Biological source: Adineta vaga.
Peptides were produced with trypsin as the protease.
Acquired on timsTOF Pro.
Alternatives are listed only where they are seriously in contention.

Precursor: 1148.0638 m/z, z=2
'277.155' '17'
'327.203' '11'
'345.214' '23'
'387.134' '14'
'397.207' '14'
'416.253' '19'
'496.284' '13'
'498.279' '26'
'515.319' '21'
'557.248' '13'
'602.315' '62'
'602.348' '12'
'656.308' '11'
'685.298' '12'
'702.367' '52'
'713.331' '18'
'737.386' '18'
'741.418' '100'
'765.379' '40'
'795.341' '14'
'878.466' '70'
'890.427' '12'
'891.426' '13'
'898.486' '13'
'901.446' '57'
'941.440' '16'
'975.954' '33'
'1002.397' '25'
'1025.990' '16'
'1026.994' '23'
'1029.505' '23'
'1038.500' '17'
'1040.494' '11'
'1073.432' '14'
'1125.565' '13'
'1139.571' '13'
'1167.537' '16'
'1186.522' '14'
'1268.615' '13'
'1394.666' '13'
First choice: LYEPVYLC(cam)EVQC(cam)PEVAVGGI - firm
Modifications: carbamidomethylation on C8 and carbamidomethylation on C12
Backbone bonds with an ion: 12 of 19
Precursor neutral mass: 2294.113 Da
Cleavage: one end was not made by the enzyme
Fragment ions:
ion	m/z
y(8)	741.418
b(7)	878.466
b(5)	602.315
y(9)	901.446
b(6)	765.379
y(4)	345.214
y(10)	1029.505
y(6)	515.319
y(5)	416.253
a(6)	737.386
b(2)	277.155
b(8)	1038.500
b(9)	1167.537
int. C(cam)PE	387.134
int. PEVA	397.207
b(11)	1394.666
y(4)-H2O	327.203